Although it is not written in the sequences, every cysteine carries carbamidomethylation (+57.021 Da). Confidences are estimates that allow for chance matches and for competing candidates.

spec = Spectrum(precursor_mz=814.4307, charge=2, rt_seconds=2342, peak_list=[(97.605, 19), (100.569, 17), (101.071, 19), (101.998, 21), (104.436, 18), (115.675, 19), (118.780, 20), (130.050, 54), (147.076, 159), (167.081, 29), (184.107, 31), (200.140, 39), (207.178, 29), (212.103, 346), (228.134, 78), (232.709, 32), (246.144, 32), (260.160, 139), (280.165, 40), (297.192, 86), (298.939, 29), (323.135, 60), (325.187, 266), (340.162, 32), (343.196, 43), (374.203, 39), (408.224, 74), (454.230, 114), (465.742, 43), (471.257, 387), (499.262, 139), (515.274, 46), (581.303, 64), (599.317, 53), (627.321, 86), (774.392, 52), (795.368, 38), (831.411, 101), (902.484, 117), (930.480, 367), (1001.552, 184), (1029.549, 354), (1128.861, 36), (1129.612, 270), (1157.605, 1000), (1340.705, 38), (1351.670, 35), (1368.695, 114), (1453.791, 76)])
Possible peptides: {"NRIDQFGVVQPNIQ": "firm, 99%"}
Chemical formula: C71H114N22O22; Monoisotopic mass: 1626.8478 Da; Mass error: -0.6 ppm; Matched intensity: 86%; Cleavages seen: 10 of 13; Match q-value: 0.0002; Residues the ladder does not order: N1-D4
Matched peaks: imm(Q) at 101.071 | y1-NH3 at 130.050 | y1 at 147.076 | internal-PN-CO at 184.107 | internal-VQ-CO at 200.140 | internal-PN at 212.103 | internal-VQ at 228.134 | y2 at 260.160 | internal-VQP at 325.187 | internal-QPN at 340.162 | y3 at 374.203 | y4-NH3 at 454.230 | b8(2+) at 465.742 | y4 at 471.257 | b4 at 499.262 | b9(2+) at 515.274 | y5 at 599.317 | b5 at 627.321 | b6 at 774.392 | b7 at 831.411 | a8 at 902.484 | b8 at 930.480 | a9 at 1001.552 | b9 at 1029.549 | a10 at 1129.612 | b10 at 1157.605 | a12 at 1340.705 | b12-NH3 at 1351.670 | b12 at 1368.695

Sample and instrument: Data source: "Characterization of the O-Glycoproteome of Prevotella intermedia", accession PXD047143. Taxon: Prevotella intermedia ATCC 25611 = DSM 20706. Protease for the digest: trypsin. The mass spectrometer was Orbitrap Fusion Lumos.